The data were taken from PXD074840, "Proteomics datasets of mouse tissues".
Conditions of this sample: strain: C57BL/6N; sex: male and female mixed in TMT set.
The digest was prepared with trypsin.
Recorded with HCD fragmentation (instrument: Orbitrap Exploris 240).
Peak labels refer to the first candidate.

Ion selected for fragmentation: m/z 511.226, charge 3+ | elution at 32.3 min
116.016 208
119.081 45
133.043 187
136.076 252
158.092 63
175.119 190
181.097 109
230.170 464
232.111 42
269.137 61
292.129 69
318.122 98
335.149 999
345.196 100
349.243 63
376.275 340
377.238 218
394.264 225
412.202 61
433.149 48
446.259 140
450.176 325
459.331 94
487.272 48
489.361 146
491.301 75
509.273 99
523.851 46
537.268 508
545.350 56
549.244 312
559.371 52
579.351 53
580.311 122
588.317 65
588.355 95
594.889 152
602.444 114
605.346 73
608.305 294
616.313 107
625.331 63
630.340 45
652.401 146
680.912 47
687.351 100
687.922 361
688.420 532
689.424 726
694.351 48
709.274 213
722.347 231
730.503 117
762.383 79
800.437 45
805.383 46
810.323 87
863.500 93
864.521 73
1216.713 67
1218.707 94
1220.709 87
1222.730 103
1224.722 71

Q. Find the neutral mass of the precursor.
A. Using (m/z − 1.00728) × 3, the mass is 1530.656 Da.

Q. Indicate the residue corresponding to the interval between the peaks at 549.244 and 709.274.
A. They sit 160.030 apart, and that matches cysteine (C) with carbamidomethylation (residue mass 160.031).

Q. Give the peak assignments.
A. y2 335.149, b2 537.268, whole tag 230.170, y3 450.176, y4 549.244, b3 608.305, b4 722.347, b1 377.238, y5 709.274, y1 175.119, immonium C(cam) 133.043, a3 580.311, a2 509.273, y2-NH3 318.122, y6 810.323, y1-NH3 158.092, a1 349.243, y3-NH3 433.149, a4 694.351, b5-H2O 805.383

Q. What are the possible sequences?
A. [TMT6plex]-FC[Carbamidomethyl]ANTC[Carbamidomethyl]VDC[Carbamidomethyl]R
Reliability: 0.99
Likely co-fragmented peptide: [TMT6plex]-DAAEAIK[TMT6plex]K[TMT6plex] (3+, m/z 511.66): y1 376.275, b3 487.272, b4 616.313, b5 687.351, b6 800.437